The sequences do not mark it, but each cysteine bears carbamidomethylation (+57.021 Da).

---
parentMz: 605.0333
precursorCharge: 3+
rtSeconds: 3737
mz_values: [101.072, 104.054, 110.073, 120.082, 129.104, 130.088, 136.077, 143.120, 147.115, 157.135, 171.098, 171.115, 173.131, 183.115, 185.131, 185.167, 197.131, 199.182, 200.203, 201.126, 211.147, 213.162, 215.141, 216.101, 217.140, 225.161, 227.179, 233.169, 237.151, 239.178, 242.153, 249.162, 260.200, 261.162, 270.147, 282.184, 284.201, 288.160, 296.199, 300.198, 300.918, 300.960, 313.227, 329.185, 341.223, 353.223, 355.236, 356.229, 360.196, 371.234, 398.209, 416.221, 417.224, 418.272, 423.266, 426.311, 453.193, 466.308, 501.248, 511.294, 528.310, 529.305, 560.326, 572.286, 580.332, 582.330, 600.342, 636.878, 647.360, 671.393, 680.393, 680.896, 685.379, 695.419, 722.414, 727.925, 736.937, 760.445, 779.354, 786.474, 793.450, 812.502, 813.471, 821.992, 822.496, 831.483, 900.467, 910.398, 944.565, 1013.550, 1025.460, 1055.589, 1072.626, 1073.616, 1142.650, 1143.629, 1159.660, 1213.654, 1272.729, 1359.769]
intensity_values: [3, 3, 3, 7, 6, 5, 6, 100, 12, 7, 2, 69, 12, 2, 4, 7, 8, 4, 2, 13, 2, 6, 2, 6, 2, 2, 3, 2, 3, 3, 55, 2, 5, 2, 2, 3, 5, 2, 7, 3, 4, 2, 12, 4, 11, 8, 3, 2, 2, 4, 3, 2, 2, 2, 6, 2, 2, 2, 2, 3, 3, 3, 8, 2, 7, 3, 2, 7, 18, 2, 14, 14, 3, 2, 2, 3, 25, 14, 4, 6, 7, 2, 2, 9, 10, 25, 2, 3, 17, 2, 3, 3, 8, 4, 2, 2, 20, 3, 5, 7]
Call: GLAVLSLSQLALSHYIK
Estimated probability: 99%
Modified residues: none
Monoisotopic mass: 1812.0509 Da
Precursor error: +15.0 ppm
Bonds covered: 15 of 16
Protein match: Helix-turn-helix domain-containing protein (RAK27_12105, A0AAW9K7L0)
Protein positions: 193-209
Measured neutral mass: 1812.078 Da
Residues the ladder does not order: G1-L2
Explained peaks: 101.072: imm(Q), 110.073: imm(H), 129.104: y1-H2O, 130.088: y1-NH3, 136.077: imm(Y), 143.120: a2, 147.115: y1, 157.135: internal LA-CO, 171.115: b2, 173.131: internal LS-CO, 183.115: internal LS-H2O, 185.131: internal LA, 185.167: internal VL-CO, 201.126: internal LS, 213.162: internal VL, 216.101: internal SQ, 242.153: b3, 260.200: y2, 270.147: internal SLS-H2O, 282.184: internal VLS-H2O, 284.201: internal LAV, 288.160: internal SLS, 300.198: internal VLS, 313.227: a4, 329.185: internal LSQ, 341.223: b4, 371.234: internal AVLS, 416.221: internal SLSQ, 423.266: y3, 528.310: y9-NH3++, 560.326: y4, 580.332: y10++, 636.878: y11++, 647.360: y5, 671.393: y12-H2O++, 680.393: y12++, 680.896: y12++ M+1, 727.925: y13-H2O++, 736.937: y13++, 760.445: y6, 786.474: y14++, 813.471: y7-H2O, 821.992: y15++, 822.496: y15++ M+1, 831.483: y7, 944.565: y8, 1072.626: y9, 1159.660: y10, 1359.769: y12

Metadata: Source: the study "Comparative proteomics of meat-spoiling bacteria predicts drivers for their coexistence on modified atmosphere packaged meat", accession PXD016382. enzyme=trypsin. The peptide ions were fragmented by HCD; the mass spectrometer was Q Exactive HF-X.